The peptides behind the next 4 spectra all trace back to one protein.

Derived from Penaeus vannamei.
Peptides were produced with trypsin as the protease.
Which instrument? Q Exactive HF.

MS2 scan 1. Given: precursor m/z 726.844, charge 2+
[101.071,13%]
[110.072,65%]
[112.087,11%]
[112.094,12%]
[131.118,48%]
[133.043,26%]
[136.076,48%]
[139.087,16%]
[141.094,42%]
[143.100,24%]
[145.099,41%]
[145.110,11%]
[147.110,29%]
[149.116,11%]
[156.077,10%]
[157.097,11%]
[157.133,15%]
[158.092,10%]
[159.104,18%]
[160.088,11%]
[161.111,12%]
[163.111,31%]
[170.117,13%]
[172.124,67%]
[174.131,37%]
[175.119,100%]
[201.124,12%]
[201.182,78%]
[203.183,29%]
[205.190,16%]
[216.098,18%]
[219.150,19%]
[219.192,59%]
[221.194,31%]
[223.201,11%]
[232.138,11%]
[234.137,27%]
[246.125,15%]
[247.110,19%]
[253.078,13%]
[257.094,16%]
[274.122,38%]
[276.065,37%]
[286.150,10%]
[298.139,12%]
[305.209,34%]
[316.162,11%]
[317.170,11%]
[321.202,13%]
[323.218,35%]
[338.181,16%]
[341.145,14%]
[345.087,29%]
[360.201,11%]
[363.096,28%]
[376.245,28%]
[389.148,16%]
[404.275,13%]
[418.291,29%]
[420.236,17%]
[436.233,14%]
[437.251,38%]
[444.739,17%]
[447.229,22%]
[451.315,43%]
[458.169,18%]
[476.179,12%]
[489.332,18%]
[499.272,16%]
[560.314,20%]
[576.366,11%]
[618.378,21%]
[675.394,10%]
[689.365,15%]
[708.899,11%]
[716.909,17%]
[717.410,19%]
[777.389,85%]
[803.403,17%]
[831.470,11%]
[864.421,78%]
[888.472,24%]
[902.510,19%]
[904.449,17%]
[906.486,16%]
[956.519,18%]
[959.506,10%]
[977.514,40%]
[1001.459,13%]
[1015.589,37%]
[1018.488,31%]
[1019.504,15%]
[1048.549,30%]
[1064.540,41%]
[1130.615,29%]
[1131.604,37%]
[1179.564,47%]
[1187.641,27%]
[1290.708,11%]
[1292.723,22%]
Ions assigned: 175.12 -> y1 +R | 338.18 -> y2 +Y | 437.25 -> y3 +V | 777.39 -> y6 +PQD | 864.42 -> y7 +S | 977.51 -> y8 +L | 1064.54 -> y9 +S | 1179.56 -> y10 +D | 274.12 -> b2 +IC(+57.02) | 389.15 -> b3 +D | 476.18 -> b4 +S | 158.09 -> y1-17 | 458.17 -> b4-18 | 246.13 -> a2 | 341.15 -> PQD internal | 345.09 -> C(+57.02)DS-18 internal | 363.10 -> C(+57.02)DS internal | 101.07 -> Q immonium | 112.09 -> R-17 immonium | 133.04 -> C(cam) immonium | 136.08 -> Y immonium
Proposed sequence: IC(+57.02)DSLSPQDVYR, high, 99%

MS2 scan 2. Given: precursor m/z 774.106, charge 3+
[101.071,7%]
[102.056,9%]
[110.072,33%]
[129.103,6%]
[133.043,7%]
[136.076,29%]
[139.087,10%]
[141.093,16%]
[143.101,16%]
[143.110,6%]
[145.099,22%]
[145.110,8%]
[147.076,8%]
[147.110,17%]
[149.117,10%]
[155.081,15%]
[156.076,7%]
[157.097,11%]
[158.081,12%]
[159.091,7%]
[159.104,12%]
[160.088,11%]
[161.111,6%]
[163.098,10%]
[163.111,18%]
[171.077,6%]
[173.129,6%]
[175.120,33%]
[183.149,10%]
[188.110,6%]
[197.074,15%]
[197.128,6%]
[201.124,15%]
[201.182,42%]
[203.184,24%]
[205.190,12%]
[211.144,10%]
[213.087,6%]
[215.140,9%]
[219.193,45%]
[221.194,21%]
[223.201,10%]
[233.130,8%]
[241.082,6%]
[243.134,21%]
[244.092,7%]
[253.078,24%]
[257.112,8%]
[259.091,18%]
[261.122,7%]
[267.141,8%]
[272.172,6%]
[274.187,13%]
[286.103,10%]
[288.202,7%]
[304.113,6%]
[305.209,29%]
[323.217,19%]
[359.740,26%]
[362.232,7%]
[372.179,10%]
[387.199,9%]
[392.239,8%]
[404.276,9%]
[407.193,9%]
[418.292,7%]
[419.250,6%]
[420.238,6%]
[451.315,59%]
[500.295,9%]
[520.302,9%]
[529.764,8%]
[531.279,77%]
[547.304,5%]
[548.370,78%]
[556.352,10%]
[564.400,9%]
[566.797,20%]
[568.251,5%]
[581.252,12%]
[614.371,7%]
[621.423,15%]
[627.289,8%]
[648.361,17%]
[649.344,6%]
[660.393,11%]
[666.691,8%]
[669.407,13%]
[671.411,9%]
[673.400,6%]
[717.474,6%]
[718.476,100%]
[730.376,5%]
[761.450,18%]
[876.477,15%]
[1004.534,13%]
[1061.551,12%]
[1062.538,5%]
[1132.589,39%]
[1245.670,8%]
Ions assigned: 451.32 -> y1 +K(+304.21) | 564.40 -> y2 +L | 621.42 -> y3 +G | 718.48 -> y4 +P | 359.74 -> y4^2 | 392.24 -> b1 +(+304.21)-S | 520.30 -> b2 +Q | 648.36 -> b3 +Q | 761.45 -> b4 +I | 876.48 -> b5 +D | 1004.53 -> b6 +Q | 1061.55 -> b7 +G | 1132.59 -> b8 +A | 1245.67 -> b9 +L | 274.19 -> y2-17^2 | 372.18 -> LEE internal | 101.07 -> Q immonium | 102.06 -> E immonium
Proposed sequence: (+304.21)-SQQIDQGALEEVPGLK(+304.21), high, 99%

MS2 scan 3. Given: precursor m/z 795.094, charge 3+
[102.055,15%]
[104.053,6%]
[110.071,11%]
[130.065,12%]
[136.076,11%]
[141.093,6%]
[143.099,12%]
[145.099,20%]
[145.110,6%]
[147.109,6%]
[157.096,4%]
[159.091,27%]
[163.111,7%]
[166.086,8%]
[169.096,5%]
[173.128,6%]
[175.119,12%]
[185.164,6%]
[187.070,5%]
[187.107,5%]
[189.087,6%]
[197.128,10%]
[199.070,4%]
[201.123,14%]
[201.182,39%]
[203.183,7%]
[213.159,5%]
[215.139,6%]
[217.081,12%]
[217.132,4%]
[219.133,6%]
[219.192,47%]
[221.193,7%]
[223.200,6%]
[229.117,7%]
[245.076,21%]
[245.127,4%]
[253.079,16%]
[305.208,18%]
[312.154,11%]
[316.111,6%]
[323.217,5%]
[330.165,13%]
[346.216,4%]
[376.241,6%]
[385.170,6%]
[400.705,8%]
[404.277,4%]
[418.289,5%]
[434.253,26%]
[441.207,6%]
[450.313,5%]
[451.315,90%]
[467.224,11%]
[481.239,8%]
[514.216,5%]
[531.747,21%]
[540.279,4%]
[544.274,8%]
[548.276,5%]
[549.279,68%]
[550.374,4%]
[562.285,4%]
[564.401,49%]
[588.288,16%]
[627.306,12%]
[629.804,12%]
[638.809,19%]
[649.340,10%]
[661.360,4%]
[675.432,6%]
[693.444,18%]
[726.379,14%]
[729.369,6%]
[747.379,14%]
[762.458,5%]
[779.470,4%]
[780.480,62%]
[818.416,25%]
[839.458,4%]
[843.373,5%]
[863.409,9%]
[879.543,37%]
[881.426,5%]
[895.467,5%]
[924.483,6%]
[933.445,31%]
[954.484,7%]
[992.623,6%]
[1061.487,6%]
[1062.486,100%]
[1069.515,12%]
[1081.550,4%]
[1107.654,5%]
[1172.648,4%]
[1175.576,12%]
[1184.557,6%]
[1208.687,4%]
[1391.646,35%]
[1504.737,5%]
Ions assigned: 451.32 -> y1 +K(+304.21) | 564.40 -> y2 +L | 693.44 -> y3 +E | 780.48 -> y4 +S | 879.54 -> y5 +V | 992.62 -> y6 +I | 1107.65 -> y7 +D | 1208.69 -> y8 +T | 434.25 -> b1 +(+304.21)-E | 549.28 -> b2 +D | 747.38 -> b4 +PT | 818.42 -> b5 +A | 933.45 -> b6 +N(+0.98) | 1062.49 -> b7 +E | 1175.58 -> b8 +I | 1391.65 -> b10 +TD | 1504.74 -> b11 +I | 675.43 -> y3-18 | 762.46 -> y4-18 | 729.37 -> b4-18 | 169.10 -> VS-18 internal | 185.16 -> IV-28 internal | 187.07 -> AN(+0.98) internal | 187.11 -> VS internal | 189.09 -> TD-28 internal | 197.13 -> IT-18 internal | 199.07 -> TD-18 internal | 201.12 -> DI-28 internal | 213.16 -> IV internal | 215.14 -> IT internal | 217.08 -> TD internal | 229.12 -> DI internal | 245.08 -> N(+0.98)E internal | 312.15 -> ITD-18 internal | 316.11 -> AN(+0.98)E internal | 330.17 -> ITD internal | 385.17 -> DPTA internal | 514.22 -> PTAN(+0.98)E internal | 102.06 -> E immonium
Proposed sequence: (+304.21)-EDPTAN(+0.98)EITDIVSELK(+304.21), high, 99%

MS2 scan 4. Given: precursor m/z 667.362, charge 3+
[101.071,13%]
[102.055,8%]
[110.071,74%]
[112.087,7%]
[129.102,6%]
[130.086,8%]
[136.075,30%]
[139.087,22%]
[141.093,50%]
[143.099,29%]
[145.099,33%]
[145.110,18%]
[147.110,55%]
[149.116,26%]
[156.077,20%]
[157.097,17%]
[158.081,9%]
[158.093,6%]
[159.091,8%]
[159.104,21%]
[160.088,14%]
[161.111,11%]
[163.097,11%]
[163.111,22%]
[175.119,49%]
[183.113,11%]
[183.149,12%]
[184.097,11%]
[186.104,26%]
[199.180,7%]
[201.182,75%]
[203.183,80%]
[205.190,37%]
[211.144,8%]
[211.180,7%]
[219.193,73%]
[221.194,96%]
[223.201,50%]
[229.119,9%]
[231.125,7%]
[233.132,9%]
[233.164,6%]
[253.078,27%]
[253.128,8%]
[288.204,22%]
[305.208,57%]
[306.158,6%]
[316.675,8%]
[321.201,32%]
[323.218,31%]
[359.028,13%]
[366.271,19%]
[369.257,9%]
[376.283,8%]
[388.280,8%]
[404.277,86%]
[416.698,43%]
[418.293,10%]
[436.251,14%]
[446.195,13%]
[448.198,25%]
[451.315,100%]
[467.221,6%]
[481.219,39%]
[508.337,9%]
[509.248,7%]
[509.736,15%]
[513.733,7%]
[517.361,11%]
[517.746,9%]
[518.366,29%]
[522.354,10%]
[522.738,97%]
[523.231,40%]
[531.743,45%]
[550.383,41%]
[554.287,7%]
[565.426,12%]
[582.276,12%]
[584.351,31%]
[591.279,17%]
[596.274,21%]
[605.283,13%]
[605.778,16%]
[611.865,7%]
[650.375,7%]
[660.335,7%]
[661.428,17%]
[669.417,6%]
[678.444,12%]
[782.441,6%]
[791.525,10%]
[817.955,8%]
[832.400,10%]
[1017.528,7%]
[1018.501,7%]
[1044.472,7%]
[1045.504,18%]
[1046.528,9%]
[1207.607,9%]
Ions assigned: 451.32 -> y1 +K(+304.21) | 550.38 -> y2 +V | 678.44 -> y3 +Q | 791.53 -> y4 +L | 436.25 -> b1 +(+304.21)-M | 660.34 -> b3 +SH | 416.70 -> b5^2 +GD | 481.22 -> b6^2 +E | 531.74 -> b7^2 +T | 1044.47 -> b7-18 | 522.74 -> b7-18^2 | 596.27 -> b8-18^2 | 101.07 -> Q immonium | 102.06 -> E immonium | 110.07 -> H immonium
Proposed sequence: (+304.21)-MSHGDETFLQVK(+304.21), high, 99%

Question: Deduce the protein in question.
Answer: Caspase 4 (C7M84_020513, A0A423SBU4).

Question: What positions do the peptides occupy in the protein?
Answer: ICDSLSPQDVYR (165-176), SQQIDQGALEEVPGLK (198-213), EDPTANEITDIVSELK (311-326), MSHGDETFLQVK (341-352).

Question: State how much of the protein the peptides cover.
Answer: Covered residues: 56/516 (11%).